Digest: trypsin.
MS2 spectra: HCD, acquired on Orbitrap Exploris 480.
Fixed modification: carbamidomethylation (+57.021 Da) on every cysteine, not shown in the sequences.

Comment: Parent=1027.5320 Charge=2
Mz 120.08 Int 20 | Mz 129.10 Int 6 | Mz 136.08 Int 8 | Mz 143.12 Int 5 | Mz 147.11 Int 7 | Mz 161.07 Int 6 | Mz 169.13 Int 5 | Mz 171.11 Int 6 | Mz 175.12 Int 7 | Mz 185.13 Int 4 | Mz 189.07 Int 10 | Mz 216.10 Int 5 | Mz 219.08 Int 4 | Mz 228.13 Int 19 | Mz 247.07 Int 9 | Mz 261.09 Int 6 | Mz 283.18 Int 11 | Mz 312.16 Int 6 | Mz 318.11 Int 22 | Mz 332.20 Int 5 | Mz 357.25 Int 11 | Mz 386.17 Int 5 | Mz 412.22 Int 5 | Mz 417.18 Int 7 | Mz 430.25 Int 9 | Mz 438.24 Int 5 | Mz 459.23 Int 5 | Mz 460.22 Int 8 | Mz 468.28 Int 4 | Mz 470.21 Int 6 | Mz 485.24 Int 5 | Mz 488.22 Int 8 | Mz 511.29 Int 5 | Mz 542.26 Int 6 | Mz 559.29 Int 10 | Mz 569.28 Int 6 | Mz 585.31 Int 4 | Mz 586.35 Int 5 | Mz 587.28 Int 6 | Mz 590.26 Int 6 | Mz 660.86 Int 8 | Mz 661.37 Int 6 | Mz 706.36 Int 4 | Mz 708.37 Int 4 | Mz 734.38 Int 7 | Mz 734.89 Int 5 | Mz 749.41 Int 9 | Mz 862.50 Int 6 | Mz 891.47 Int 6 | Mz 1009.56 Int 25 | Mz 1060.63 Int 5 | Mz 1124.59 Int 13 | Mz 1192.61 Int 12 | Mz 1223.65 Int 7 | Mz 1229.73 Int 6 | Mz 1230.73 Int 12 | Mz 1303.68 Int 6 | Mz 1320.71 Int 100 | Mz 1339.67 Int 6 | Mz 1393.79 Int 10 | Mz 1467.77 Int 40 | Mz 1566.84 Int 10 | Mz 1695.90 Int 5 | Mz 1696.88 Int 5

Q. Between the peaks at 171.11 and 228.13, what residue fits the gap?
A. The interval measures 57.02 and matches glycine (G), residue mass 57.02.

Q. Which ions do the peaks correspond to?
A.
- 147.11: y1 +K
- 430.25: y3 +PW
- 586.35: y4 +R
- 749.41: y5 +Y
- 862.50: y6 +I
- 1009.56: y7 +F
- 1124.59: y8 +D
- 1223.65: y9 +V
- 1320.71: y10 +P
- 660.86: y10++
- 1467.77: y11 +F
- 1566.84: y12 +V
- 1695.90: y13 +E
- 171.11: b2 +GL
- 228.13: b3 +G
- 488.22: b5 +ME
- 129.10: y1-H2O
- 1303.68: y10-NH3
- 470.21: b5-H2O
- 569.28: b6-H2O
- 143.12: a2
- 460.22: a5
- 161.07: int GM-CO
- 189.07: int GM
- 261.09: int ME
- 312.16: int PVD
- 318.11: int GME
- 417.18: int GMEV
- 459.23: int FPVD
- 120.08: immonium F
- 136.08: immonium Y

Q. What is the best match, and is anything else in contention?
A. GLGMEVFPVDFIYRPWK
Estimated confidence: 99%
Also possible: -

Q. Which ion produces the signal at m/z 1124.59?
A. m/z: 1124.59 | Ion: y8 | Description: the last 8 residues (DFIYRPWK), charge 1+

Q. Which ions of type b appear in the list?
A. b2, b3 and b5.

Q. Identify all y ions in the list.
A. y1, y3, y4, y5, y6, y7, y8, y9, y10, y11, y12 and y13.